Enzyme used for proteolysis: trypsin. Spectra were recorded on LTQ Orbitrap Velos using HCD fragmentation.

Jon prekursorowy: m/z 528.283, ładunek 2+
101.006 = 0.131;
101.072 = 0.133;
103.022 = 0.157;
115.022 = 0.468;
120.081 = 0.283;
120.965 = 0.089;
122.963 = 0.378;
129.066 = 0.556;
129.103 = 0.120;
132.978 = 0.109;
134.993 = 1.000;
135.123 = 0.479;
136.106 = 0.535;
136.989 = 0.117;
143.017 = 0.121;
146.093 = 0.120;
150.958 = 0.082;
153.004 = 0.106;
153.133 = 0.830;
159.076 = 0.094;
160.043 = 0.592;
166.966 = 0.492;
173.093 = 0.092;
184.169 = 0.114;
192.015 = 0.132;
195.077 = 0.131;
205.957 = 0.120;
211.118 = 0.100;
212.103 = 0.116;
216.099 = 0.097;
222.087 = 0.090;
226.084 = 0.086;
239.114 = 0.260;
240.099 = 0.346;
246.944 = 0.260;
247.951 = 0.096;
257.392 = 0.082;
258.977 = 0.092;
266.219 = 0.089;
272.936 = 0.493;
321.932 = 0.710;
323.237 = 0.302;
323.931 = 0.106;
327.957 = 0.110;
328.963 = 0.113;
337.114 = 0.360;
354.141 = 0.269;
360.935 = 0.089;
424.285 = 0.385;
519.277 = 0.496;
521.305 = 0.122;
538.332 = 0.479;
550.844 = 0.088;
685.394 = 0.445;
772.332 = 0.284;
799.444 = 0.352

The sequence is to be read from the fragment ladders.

The precursor at m/z 528.283 with charge 2+ has a neutral mass of 1054.551 Da.

y ladder, read from the C-terminal end, beginning with water plus a proton (19.018):
y1 153.133: +134.115 = K(+6.02)
y2 266.219: +113.086 = L/I
y3 323.237: +57.018 = G
y4 424.285: +101.048 = T
y5 538.332: +114.047 = N
y6 685.394: +147.062 = F
y7 799.444: +114.050 = N
Intact peptide (MH+) less the final y ion: 256.11 = tentatively Q + Q

Result: (256.11 Da)NFNTGLK(+6.02), incomplete where a mass is shown. I and L are not distinguished.

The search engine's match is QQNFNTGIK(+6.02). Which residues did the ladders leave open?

256.11 Da is QQ, whose residues add up to 256.117.
Calculated mass 1054.550 Da; observed 1054.551 Da.

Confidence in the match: 99%
Peak labels: 101.072 = a(1) | 120.081 = imm F | 135.123 = y(1)-H2O | 136.106 = y(1)-NH3 | 153.133 = y(1) | 239.114 = b(2)-H2O | 240.099 = b(2)-NH3 | 266.219 = y(2) | 323.237 = y(3) | 354.141 = b(3)-NH3 | 424.285 = y(4) | 519.277 = p-H2O 2+ | 521.305 = y(5)-NH3 | 538.332 = y(5) | 685.394 = y(6) | 772.332 = b(7)-H2O | 799.444 = y(7)